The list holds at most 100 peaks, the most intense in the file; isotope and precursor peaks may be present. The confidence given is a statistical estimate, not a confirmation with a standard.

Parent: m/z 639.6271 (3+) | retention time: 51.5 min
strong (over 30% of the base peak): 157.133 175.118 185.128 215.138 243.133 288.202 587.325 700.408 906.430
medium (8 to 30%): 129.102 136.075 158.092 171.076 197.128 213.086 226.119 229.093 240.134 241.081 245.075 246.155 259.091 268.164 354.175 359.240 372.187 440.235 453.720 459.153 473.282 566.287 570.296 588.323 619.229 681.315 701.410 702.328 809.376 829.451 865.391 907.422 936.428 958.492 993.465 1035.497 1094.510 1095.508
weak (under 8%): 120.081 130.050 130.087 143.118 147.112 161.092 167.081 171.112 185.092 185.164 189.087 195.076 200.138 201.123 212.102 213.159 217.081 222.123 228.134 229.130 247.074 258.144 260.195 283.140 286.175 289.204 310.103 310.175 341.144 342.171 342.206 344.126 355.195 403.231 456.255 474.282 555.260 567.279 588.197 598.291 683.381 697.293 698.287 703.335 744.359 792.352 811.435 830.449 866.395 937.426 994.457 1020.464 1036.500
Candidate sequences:
1. EKNPDMDEEELNNIAR 0.99
Chemical formula: C77H125N23O32S
Monoisotopic mass: 1915.8582 Da
Precursor mass error: +0.7 ppm
Share of listed intensity explained: 33%
Bond coverage: 10 of 15
From protein: Arginine--tRNA ligase (argS, B4ETN5)
Taxon: Proteus mirabilis
Order not fixed by the main ion series: E1-K2, P4-E8
Labelled peaks: [(587.325, "y5"), (175.118, "y1"), (700.408, "y6"), (246.155, "y2"), (473.282, "y4"), (829.451, "y7"), (240.134, "b2-H2O"), (459.153, "internal-PDMD"), (588.323, "y5+i"), (359.240, "y3"), (226.119, "b4-H2O(2+)"), (701.410, "y6+i"), (958.492, "y8"), (354.175, "b3-H2O"), (570.296, "y5-NH3"), (372.187, "b3"), (158.092, "y1-NH3"), (811.435, "y7-H2O"), (830.449, "y7+i"), (258.144, "b2"), (697.293, "b6-H2O"), (474.282, "y4+i"), (683.381, "y6-NH3"), (456.255, "y4-NH3"), (588.197, "internal-PDMDE"), (229.130, "y2-NH3"), (344.126, "internal-PDM")]
Likely co-fragmented peptide: ALTSPQDYDIR/2 at m/z 639.82, with b2 185.128, b3 286.175, y2 288.202, y3 403.231, y5 681.315, y6 809.376, y7 906.430, y8 993.465, y9 1094.510

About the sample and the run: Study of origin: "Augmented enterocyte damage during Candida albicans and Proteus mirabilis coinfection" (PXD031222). Species listed for the study: Candida albicans and Proteus mirabilis HI4320. Recorded for this sample: strain: HI4320; medium: KBM cell culture medium; treatment: none (unconditioned medium); time: 5 h. Peptides were generated by digestion with trypsin. Mass spectrometer: Q Exactive HF.